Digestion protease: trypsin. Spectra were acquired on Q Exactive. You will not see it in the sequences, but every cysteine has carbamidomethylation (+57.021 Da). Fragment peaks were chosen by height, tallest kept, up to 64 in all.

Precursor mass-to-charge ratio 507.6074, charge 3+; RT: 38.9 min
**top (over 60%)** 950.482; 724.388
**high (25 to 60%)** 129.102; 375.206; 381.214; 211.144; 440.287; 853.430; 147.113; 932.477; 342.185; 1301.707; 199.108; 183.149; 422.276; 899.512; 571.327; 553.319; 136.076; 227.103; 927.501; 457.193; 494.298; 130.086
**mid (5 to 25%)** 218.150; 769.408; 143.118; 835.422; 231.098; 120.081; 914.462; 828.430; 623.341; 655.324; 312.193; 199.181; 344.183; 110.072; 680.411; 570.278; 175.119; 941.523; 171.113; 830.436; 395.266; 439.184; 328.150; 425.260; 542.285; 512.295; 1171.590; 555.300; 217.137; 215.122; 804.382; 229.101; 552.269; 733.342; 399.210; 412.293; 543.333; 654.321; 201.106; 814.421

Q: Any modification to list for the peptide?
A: No reportable modification.

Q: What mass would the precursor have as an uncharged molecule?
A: 1519.800 Da, i.e. (m/z − 1.00728) × 3.

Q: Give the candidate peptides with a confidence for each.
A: KTPIMPETEIYAK (secure)

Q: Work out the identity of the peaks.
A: y1-H2O+ at 129.102; y1-NH3+ at 130.086; immonium Y at 136.076; y1+ at 147.113; int(TP-CO) at 171.113; int(PI-CO) at 183.149; int(TP) at 199.108; int(MP-CO) at 201.106; int(PI) at 211.144; y2+ at 218.150; int(PE) at 227.103; int(MP) at 229.101; int(ET) at 231.098; int(TPI) at 312.193; int(PET) at 328.150; int(PIM) at 342.185; int(TEI) at 344.183; y3+ at 381.214; a4+ at 412.293; b4-H2O+ at 422.276; b4+ at 440.287; int(PETE) at 457.193; y4+ at 494.298; a5+ at 543.333; b5-H2O+ at 553.319; int(PETEI) at 570.278; b5+ at 571.327; y5+ at 623.341; y6+ at 724.388; int(PETEIY) at 733.342; y7-H2O+ at 835.422; y7+ at 853.430; y8-H2O+ at 932.477; y8+ at 950.482